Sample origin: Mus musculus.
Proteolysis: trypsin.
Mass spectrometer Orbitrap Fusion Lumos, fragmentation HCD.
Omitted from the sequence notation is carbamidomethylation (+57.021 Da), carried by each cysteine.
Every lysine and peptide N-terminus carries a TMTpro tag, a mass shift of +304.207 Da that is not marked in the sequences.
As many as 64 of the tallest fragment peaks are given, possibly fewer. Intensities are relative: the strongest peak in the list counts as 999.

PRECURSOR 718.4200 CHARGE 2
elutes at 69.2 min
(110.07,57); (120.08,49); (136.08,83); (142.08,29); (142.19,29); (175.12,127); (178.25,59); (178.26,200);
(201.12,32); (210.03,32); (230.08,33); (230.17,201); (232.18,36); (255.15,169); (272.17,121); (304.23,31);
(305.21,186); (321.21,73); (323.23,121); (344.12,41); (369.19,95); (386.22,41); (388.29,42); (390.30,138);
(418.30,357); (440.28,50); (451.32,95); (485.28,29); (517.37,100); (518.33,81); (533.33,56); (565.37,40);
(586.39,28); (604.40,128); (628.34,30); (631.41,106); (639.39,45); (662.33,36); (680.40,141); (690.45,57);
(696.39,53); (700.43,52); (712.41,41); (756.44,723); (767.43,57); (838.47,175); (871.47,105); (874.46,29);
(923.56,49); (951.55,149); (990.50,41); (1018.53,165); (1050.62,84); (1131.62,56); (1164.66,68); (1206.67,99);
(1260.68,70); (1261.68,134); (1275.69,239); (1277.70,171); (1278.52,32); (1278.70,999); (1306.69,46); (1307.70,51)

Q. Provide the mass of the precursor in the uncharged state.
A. Subtract 1.00728 from the m/z and multiply the result by 2: 1434.825 Da.

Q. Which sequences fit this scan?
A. LFDTGLVNPR
Estimated probability: 99%

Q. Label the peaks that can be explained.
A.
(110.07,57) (?); (120.08,49) (immonium F); (136.08,83) (?); (142.08,29) (?); (142.19,29) (?); (175.12,127) (y1); (178.25,59) (?); (178.26,200) (?);
(201.12,32) (?); (210.03,32) (?); (230.08,33) (?); (230.17,201) (?); (232.18,36) (?); (255.15,169) (y2-NH3); (272.17,121) (y2); (304.23,31) (?);
(305.21,186) (tag ion); (321.21,73) (?); (323.23,121) (?); (344.12,41) (?); (369.19,95) (y3-NH3); (386.22,41) (y3); (388.29,42) (?); (390.30,138) (a1);
(418.30,357) (b1); (440.28,50) (?); (451.32,95) (?); (485.28,29) (y4); (517.37,100) (?); (518.33,81) (?); (533.33,56) (?); (565.37,40) (b2);
(586.39,28) (?); (604.40,128) (?); (628.34,30) (?); (631.41,106) (?); (639.39,45) (?); (662.33,36) (?); (680.40,141) (b3); (690.45,57) (?);
(696.39,53) (?); (700.43,52) (?); (712.41,41) (?); (756.44,723) (y7); (767.43,57) (?); (838.47,175) (b5); (871.47,105) (y8); (874.46,29) (?);
(923.56,49) (a6); (951.55,149) (b6); (990.50,41) (?); (1018.53,165) (y9); (1050.62,84) (b7); (1131.62,56) (?); (1164.66,68) (b8); (1206.67,99) (?);
(1260.68,70) (?); (1261.68,134) (?); (1275.69,239) (?); (1277.70,171) (?); (1278.52,32) (?); (1278.70,999) (?); (1306.69,46) (?); (1307.70,51) (?)

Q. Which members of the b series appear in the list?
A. b1, b2, b3, b5, b6, b7 and b8.